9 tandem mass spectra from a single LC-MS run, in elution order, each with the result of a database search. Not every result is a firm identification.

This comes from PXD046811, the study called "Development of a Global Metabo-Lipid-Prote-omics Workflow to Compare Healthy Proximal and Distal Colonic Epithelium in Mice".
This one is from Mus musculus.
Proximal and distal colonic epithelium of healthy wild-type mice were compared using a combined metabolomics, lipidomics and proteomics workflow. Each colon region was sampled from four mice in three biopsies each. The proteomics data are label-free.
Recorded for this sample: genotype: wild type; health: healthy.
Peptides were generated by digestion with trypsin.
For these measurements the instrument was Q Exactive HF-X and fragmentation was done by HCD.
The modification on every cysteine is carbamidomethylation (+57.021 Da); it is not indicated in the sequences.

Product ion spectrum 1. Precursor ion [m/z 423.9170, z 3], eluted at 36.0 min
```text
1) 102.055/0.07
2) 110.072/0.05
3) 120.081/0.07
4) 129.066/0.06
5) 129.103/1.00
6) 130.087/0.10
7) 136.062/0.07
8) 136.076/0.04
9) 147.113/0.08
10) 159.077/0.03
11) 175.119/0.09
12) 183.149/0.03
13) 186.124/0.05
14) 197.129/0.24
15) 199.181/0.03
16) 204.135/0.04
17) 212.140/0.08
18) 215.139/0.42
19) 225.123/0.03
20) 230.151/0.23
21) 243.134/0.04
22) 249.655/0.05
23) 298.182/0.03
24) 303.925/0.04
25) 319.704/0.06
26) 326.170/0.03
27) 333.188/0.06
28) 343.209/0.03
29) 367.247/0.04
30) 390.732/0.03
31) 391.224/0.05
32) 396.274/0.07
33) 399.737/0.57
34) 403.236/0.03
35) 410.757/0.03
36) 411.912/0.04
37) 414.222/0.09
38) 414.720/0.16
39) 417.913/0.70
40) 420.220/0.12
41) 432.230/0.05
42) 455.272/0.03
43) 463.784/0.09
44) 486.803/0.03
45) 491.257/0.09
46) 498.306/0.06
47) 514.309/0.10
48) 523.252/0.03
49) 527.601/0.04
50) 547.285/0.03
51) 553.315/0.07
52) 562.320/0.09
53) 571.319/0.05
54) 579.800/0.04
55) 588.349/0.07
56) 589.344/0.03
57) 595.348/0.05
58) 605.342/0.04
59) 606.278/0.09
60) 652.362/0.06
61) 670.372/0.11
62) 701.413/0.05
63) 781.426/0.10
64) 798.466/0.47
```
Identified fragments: 147.113: y1, 204.135: y2, 432.230: y4, 701.413: y6, 798.466: y7, 399.737: y7++, 463.784: y8++, 514.309: y9++, 343.209: y9+++, 243.134: b2, 562.320: b10++, 129.103: y1-H2O, 130.087: y1-NH3, 186.124: y2-H2O, 391.224: y7-NH3++, 455.272: y8-NH3++, 225.123: b2-H2O, 326.170: b3-H2O, 410.757: b7-H2O++, 553.315: b10-H2O++, 102.055: a1, 215.139: a2, 417.913: precursor-H2O+++, 212.140: internal TK-H2O, 230.151: internal TK, 367.247: internal PLR, 652.362: internal PLRPMG
Proposed peptide: EITKPLRPMGK
Match confidence: 99%
Probably co-isolated: LLRDPADASGTR/3 at m/z 424.56, with 175.119: y1, 333.188: y3, 420.220: y4, 491.257: y5, 498.306: b4, 781.426: b7

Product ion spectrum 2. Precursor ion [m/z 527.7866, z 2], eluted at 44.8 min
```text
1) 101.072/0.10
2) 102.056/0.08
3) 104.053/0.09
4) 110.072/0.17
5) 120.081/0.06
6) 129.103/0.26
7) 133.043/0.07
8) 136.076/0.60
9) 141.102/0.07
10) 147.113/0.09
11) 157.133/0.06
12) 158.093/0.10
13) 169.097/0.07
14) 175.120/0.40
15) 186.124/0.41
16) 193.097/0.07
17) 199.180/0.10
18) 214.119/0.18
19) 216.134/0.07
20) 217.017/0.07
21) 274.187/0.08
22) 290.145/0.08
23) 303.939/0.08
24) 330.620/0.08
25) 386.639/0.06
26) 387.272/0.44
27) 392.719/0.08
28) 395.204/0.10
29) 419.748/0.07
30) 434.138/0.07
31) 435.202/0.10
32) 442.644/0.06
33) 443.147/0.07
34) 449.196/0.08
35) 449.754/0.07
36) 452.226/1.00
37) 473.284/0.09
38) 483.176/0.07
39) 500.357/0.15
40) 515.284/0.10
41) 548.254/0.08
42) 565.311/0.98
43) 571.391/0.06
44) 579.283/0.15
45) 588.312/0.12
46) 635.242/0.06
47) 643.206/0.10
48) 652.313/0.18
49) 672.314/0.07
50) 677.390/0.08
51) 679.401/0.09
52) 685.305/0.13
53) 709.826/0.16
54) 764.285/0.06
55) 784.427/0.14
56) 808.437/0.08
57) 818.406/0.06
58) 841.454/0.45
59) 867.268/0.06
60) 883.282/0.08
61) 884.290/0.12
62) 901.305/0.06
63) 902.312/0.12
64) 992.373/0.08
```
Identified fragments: 175.120: y1, 274.187: y2, 473.284: y4, 588.312: y5, 784.427: y7, 392.719: y7++, 841.454: y8, 214.119: b2, 158.093: y1-NH3, 186.124: a2, 101.072: imm. Q
Proposed peptide: NVGPVDAQVR
Match confidence: 99%

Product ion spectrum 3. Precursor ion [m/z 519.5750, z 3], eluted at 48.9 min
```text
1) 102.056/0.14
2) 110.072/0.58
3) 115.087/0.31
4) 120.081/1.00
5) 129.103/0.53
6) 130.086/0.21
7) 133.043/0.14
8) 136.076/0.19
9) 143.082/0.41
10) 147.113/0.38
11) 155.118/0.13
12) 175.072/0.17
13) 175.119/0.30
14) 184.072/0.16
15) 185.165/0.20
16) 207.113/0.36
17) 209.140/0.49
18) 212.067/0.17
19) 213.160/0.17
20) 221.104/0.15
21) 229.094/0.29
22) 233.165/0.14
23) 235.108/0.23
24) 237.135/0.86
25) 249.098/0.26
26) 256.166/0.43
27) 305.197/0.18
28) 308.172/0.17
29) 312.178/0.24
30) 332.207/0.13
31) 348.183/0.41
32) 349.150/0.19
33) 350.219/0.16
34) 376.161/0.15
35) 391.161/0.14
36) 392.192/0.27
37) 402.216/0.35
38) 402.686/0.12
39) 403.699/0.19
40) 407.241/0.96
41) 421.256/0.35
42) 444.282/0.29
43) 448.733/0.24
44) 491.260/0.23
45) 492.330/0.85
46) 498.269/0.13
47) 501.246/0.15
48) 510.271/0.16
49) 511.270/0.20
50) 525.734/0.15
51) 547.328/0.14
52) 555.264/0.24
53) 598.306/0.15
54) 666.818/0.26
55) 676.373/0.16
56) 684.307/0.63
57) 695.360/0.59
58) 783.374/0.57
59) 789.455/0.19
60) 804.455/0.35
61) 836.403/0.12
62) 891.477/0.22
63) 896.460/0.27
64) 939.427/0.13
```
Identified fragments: 175.119: y1, 312.178: y2, 511.270: y4, 598.306: y5, 695.360: y6, 348.183: y6++, 939.427: y8, 229.094: b2, 376.161: b3, 403.699: y7-H2O++, 525.734: y9-H2O++, 212.067: b2-NH3, 102.056: imm. E, 110.072: imm. H, 120.081: imm. F
Proposed peptide: NNFLEDEPSAQHR
Match confidence: 99%

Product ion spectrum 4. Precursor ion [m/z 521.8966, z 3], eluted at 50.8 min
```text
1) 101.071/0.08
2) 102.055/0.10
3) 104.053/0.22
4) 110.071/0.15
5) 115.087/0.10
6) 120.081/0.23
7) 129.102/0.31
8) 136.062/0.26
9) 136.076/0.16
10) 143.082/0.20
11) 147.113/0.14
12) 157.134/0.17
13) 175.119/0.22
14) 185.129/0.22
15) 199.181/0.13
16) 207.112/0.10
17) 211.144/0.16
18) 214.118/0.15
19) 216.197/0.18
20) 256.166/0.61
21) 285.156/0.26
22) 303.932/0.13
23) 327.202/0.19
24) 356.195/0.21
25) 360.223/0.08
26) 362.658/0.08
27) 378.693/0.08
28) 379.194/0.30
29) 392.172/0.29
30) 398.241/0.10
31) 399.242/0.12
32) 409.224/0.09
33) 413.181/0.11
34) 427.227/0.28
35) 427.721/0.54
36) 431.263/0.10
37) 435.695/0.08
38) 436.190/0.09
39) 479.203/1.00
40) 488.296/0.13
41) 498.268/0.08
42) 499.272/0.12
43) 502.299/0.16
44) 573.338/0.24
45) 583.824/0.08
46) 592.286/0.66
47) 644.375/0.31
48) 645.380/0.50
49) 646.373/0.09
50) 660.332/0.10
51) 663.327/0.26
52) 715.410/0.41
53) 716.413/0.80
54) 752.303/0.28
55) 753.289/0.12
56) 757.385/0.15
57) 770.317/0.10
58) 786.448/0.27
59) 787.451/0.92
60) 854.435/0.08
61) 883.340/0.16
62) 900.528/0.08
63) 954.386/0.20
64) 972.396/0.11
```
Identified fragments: 175.119: y1, 392.172: y3, 479.203: y4, 592.286: y5, 663.327: y6, 954.386: y8, 770.317: b6, 972.396: b8, 752.303: b6-H2O, 883.340: b7-H2O, 102.055: a1, 104.053: imm. M, 110.071: imm. H
Proposed peptide: EELHTCMALSGCR
Match confidence: 99%
Probably co-isolated: AAIAAAAAAAAAK/2 at m/z 521.31, with 143.082: b2, 147.113: y1, 256.166: b3, 327.202: b4, 360.223: y4, 398.241: b5, 431.263: y5, 502.299: y6, 573.338: y7, 644.375: y8, 715.410: y9, 786.448: y10

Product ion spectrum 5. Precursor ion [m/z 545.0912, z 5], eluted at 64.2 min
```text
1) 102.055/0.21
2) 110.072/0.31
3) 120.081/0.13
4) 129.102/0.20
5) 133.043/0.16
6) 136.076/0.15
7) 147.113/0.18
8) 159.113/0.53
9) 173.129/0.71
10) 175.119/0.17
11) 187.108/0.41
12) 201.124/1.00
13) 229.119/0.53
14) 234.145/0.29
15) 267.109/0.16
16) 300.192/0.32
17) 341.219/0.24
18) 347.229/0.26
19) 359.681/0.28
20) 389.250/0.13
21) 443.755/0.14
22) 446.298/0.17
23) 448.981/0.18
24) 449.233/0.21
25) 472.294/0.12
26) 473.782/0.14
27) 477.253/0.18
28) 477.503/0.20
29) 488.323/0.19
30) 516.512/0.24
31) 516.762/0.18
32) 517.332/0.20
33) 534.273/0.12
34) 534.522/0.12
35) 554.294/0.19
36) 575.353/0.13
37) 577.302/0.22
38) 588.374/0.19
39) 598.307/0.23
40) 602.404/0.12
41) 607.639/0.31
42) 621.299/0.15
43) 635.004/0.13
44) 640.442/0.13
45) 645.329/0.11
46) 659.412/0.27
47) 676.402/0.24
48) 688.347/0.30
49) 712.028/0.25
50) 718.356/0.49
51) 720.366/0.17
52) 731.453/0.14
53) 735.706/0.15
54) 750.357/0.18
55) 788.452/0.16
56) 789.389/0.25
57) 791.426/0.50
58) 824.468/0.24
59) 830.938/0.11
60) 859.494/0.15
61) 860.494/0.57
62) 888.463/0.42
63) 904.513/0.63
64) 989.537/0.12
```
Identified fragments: 147.113: y1, 234.145: y2, 347.229: y3, 446.298: y4, 517.332: y5, 588.374: y6, 659.412: y7, 788.452: y8, 635.004: y18+++, 621.299: b6, 720.366: b7, 830.938: b16++, 554.294: b16+++, 607.639: b17+++, 645.329: b18+++, 688.347: b19+++, 712.028: b20+++, 735.706: b21+++, 129.102: y1-H2O, 102.055: imm. E, 110.072: imm. H, 133.043: imm. C(cam)
Proposed peptide: [Gln->pyro-Glu]-QGTHITVVAHSRPVGHCLEAAAVLSK
Match confidence: 99%
Probably co-isolated: SVIDTSTIVR/2 at m/z 545.81, with 175.119: y1, 187.108: b2, 300.192: b3, 488.323: y4, 575.353: y5, 676.402: y6, 791.426: y7, 904.513: y8

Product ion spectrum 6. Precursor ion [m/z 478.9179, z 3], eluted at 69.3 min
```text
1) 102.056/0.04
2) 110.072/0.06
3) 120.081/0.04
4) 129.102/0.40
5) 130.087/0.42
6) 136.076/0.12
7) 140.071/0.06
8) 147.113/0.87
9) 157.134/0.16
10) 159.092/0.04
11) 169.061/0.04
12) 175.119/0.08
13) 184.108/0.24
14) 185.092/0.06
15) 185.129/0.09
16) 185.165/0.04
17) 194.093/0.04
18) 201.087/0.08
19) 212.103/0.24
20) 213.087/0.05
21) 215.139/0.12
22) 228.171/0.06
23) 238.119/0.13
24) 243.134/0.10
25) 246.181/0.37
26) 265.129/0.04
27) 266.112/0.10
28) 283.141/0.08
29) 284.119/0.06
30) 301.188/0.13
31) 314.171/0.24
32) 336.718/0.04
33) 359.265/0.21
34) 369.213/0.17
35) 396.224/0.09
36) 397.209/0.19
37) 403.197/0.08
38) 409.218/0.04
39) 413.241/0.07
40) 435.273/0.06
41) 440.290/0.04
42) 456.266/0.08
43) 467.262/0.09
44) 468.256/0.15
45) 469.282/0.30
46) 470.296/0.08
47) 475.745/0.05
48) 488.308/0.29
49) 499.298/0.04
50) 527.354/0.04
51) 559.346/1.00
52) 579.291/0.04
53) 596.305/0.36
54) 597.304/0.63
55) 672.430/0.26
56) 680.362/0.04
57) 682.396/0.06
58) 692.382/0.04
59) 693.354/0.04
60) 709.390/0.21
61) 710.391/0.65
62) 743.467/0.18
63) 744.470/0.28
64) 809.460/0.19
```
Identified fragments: 175.119: y1, 409.218: y3, 693.354: y5, 475.745: y7++, 243.134: b2, 265.129: y4-NH3++, 215.139: a2, 102.056: imm. E, 110.072: imm. H, 120.081: imm. F
Proposed peptide: LELEKEFHFSR
Match confidence: 60%

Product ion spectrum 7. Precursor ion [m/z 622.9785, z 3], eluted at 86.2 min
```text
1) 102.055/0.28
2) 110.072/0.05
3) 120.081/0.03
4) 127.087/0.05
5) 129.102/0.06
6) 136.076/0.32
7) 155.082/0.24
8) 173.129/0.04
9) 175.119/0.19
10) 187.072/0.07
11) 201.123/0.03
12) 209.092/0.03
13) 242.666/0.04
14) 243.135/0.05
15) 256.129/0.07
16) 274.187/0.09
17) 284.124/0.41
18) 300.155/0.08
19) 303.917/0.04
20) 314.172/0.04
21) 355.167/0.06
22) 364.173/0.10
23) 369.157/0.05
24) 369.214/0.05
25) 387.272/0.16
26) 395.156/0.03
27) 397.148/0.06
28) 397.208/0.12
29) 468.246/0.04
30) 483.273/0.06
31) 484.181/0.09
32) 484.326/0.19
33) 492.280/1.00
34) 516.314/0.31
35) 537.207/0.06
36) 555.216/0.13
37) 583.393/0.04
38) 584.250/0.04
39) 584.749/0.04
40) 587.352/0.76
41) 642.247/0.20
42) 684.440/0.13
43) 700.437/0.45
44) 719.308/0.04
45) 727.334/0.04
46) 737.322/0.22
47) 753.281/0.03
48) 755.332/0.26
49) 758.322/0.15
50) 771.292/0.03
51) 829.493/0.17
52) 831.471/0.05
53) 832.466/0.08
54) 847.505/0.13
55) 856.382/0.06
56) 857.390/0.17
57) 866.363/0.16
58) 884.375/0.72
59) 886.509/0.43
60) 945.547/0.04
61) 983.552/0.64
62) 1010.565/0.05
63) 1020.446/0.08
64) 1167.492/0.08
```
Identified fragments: 175.119: y1, 274.187: y2, 387.272: y3, 516.314: y4, 587.352: y5, 700.437: y6, 983.552: y9, 492.280: y9++, 397.148: b4, 484.181: b5, 555.216: b6, 642.247: b7, 755.332: b8, 884.375: b9, 1167.492: b12, 584.250: b12++, 483.273: y9-H2O++, 537.207: b6-H2O, 737.322: b8-H2O, 866.363: b9-H2O, 1020.446: b11-H2O, 727.334: a8, 856.382: a9, 127.087: internal PG-CO, 155.082: internal PG, 173.129: internal SL-CO, 187.072: internal GE, 201.123: internal SL, 243.135: internal LE, 284.124: internal EPG, 300.155: internal GEL, 314.172: internal ELA, 397.208: internal LEPG, 468.246: internal PGELA, 102.055: imm. E, 110.072: imm. H, 584.749: b12++ isotope
Proposed peptide: GSDHSASLEPGELAELVR
Match confidence: 99%

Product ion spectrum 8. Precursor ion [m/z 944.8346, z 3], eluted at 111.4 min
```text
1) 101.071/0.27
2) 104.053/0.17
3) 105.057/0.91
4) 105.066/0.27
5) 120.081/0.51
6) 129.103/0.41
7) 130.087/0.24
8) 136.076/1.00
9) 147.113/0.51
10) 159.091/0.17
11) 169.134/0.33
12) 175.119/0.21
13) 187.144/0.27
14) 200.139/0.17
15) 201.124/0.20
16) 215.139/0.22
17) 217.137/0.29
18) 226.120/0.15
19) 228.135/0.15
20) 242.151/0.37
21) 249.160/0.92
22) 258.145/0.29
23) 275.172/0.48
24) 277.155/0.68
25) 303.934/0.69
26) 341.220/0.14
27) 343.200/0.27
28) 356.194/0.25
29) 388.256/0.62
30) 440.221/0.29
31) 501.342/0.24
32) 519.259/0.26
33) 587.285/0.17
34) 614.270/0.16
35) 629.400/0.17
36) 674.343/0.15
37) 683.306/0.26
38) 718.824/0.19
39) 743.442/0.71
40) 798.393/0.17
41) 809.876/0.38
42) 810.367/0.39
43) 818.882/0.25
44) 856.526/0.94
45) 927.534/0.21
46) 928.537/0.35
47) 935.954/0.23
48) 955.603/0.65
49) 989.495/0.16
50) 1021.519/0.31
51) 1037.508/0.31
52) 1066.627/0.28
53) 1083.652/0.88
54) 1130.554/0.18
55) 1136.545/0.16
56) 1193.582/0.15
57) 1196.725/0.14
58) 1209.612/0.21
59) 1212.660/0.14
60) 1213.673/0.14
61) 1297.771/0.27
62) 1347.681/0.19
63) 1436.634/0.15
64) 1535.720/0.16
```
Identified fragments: 147.113: y1, 275.172: y2, 388.256: y3, 501.342: y4, 629.400: y5, 743.442: y6, 856.526: y7, 955.603: y8, 1083.652: y9, 1196.725: y10, 1297.771: y11, 277.155: b2, 440.221: b3, 587.285: b4, 1136.545: b8, 683.306: b10++, 1436.634: b11, 718.824: b11++, 1535.720: b12, 818.882: b13++, 129.103: y1-H2O, 130.087: y1-NH3, 258.145: y2-NH3, 1066.627: y9-NH3, 809.876: b13-H2O++, 810.367: b13-NH3++, 249.160: a2, 187.144: internal TI-CO, 200.139: internal QV-CO, 201.124: internal VT, 215.139: internal TI, 228.135: internal QV, 242.151: internal IQ, 341.220: internal IQV, 343.200: internal TIQ, 356.194: internal LNQ, 101.071: imm. Q, 120.081: imm. F, 136.076: imm. Y
Proposed peptide: YIYFYEKENDAVTIQVLNQLIQK
Match confidence: 99%

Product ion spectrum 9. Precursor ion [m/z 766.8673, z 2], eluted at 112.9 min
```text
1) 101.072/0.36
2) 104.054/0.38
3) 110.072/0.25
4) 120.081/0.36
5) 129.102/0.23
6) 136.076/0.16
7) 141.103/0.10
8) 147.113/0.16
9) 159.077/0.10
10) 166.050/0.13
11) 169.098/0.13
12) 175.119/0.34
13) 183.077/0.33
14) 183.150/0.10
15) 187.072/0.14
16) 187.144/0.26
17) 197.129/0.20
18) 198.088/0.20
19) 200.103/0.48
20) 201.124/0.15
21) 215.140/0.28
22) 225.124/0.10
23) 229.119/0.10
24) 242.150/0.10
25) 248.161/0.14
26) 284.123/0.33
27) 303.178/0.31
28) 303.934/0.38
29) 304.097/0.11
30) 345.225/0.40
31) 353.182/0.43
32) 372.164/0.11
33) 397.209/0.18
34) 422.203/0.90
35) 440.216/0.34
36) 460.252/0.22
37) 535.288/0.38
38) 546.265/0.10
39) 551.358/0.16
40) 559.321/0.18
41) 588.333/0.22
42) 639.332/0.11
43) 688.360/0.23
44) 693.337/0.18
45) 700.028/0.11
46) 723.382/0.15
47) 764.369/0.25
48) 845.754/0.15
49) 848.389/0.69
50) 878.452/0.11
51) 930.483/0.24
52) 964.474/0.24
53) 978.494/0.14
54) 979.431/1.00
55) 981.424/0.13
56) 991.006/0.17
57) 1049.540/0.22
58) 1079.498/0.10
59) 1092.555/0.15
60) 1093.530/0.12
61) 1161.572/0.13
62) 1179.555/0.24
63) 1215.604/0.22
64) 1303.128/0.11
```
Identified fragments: 147.113: y1, 930.483: y8, 1215.604: y11, 187.072: b2, 129.102: y1-H2O, 159.077: a2, 104.054: imm. M, 120.081: imm. F, 136.076: imm. Y
Proposed peptide: DAMGDLYAFSAIMK
Match confidence: 90%